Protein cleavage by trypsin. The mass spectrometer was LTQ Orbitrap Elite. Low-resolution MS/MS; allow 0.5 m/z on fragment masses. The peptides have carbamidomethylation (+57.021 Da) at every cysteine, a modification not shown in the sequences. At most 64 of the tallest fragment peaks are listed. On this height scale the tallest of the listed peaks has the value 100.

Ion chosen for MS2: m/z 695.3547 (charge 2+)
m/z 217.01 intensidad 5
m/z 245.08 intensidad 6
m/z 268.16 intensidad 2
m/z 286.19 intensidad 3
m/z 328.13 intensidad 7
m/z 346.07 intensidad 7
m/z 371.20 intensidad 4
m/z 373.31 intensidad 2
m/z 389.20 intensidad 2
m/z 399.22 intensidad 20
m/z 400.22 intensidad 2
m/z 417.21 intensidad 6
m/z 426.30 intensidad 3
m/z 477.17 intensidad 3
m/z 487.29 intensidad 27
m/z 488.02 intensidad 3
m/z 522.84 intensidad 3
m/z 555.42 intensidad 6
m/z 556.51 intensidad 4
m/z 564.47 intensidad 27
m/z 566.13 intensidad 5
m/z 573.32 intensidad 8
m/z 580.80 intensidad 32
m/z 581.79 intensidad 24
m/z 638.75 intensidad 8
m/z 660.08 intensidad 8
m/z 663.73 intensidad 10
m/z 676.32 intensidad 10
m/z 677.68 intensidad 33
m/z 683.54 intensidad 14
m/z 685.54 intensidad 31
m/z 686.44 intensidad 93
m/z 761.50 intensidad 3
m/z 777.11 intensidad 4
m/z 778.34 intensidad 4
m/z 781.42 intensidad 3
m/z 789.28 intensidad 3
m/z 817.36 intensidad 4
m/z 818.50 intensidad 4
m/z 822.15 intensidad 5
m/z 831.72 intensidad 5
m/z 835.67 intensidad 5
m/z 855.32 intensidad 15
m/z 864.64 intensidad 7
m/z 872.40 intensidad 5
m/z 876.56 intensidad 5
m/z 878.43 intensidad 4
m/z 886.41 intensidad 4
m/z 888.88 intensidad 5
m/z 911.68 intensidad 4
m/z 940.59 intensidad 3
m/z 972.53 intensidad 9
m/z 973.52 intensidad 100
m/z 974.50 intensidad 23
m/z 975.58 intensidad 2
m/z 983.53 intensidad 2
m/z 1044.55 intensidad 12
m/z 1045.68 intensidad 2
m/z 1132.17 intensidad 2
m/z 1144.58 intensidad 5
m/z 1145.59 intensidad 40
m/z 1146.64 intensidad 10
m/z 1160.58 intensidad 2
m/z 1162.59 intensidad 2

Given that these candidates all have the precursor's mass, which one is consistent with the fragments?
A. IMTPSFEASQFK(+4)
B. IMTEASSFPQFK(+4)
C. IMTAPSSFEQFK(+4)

C; IMTAPSSFEQFK(+4). Count the b and y ions that match: 9 for A, 8 for B and 15 for C.

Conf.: 99%
Assignments: y3 +QFK(+4) at 426.30, y4 +E at 555.42, y7 +SSF at 876.56, y8 +P at 973.52, y8++ at 487.29, y9 +A at 1044.55, y9++ at 522.84, y10 +T at 1145.59, y11++ +M at 638.75, b2 +IM at 245.08, b3 +T at 346.07, b4 +A at 417.21, y10-H2O++ at 564.47, b3-H2O at 328.13, b4-H2O at 399.22, b8-H2O at 817.36, a4 at 389.20, y10++ or a6 at 573.32, precursor-H2O++ at 686.44, y8 isotope at 974.50, y9 isotope at 1045.68, y10 isotope at 1146.64